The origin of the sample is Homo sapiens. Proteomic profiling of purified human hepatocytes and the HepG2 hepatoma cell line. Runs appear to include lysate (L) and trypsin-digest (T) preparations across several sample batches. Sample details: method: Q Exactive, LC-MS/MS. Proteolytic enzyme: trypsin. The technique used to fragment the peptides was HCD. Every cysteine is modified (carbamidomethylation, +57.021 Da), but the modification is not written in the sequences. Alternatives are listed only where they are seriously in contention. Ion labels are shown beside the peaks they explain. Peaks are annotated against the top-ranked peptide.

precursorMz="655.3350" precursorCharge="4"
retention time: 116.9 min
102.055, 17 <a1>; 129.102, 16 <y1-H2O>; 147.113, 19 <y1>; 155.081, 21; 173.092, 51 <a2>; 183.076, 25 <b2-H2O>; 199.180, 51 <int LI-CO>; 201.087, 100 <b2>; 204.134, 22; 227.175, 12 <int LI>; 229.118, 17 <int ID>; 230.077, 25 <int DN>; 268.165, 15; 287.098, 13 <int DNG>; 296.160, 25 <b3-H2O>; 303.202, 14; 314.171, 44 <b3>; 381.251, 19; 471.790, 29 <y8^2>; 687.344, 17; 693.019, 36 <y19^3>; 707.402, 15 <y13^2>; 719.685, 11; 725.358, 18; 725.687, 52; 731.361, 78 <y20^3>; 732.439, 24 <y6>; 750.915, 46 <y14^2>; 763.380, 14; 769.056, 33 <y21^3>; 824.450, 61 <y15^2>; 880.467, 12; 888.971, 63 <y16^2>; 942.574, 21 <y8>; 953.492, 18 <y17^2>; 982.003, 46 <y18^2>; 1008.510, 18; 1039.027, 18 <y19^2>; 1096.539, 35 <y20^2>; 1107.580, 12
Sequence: EALIDNGEEFSGRGNSPISQRITK
ID confidence: 99%
Modified residues: none; Calculated mass: 2617.3096 Da; Error: +0.5 ppm; Explained intensity: 79%; Backbone bonds with an ion: 13 of 23; Species: Homo sapiens; Order not shown by the fragments: E1-A2, G12-S16, P17-I18, S19-T23